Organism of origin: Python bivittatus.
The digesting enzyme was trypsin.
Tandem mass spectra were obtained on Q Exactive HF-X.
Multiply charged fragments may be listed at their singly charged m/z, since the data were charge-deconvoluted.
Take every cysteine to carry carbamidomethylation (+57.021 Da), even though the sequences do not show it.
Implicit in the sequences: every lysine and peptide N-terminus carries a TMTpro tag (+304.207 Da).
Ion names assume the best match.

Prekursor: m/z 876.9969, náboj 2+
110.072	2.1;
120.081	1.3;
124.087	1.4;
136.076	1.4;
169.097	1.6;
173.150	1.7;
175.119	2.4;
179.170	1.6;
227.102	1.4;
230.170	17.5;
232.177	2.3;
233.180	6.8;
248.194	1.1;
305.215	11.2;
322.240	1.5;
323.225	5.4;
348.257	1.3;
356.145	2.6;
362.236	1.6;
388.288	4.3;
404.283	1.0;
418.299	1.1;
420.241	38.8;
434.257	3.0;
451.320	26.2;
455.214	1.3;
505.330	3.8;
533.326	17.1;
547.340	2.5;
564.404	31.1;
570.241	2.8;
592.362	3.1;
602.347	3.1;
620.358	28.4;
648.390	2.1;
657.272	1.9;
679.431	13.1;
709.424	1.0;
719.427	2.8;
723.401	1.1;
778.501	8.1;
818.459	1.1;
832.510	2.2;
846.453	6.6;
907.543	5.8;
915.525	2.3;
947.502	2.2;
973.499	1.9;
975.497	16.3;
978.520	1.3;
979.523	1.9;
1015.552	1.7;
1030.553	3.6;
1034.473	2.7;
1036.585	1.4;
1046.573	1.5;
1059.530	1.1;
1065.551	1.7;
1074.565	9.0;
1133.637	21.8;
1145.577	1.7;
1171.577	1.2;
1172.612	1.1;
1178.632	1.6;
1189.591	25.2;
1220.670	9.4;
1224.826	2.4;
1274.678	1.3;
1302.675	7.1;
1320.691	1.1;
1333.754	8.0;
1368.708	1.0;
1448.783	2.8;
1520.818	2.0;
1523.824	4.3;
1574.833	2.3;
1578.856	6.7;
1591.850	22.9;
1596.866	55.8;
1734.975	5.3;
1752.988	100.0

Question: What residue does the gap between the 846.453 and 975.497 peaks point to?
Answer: The separation is 129.044, consistent with glutamate (E) at residue mass 129.043.

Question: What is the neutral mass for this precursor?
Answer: That works out to 1751.979 Da: (m/z − 1.00728) × 2.

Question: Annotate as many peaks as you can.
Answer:
* 227.10 = internal PE
* 305.22 = cleaved tag
* 356.15 = internal PEE
* 420.24 = b1+
* 451.32 = y1+
* 455.21 = internal PEEV
* 505.33 = a2+
* 533.33 = b2+
* 564.40 = y2+
* 570.24 = internal PEEVD
* 592.36 = a3+
* 602.35 = b3-H2O+
* 620.36 = b3+
* 679.43 = y3+
* 778.50 = y4+
* 818.46 = a5+
* 846.45 = b5+
* 907.54 = y5+
* 947.50 = a6+
* 975.50 = b6+
* 1036.59 = y6+
* 1046.57 = a7+
* 1074.57 = b7+
* 1133.64 = y7+
* 1171.58 = b8-H2O+
* 1189.59 = b8+
* 1220.67 = y8+
* 1274.68 = a9+
* 1302.68 = b9+
* 1333.75 = y9+
* 1752.99 = p+

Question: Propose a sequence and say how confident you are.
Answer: DISPEEVDLK, confident

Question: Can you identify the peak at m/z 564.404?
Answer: Assignment for m/z 564.404: y2+, i.e. the last 2 residues (LK), charge 1+.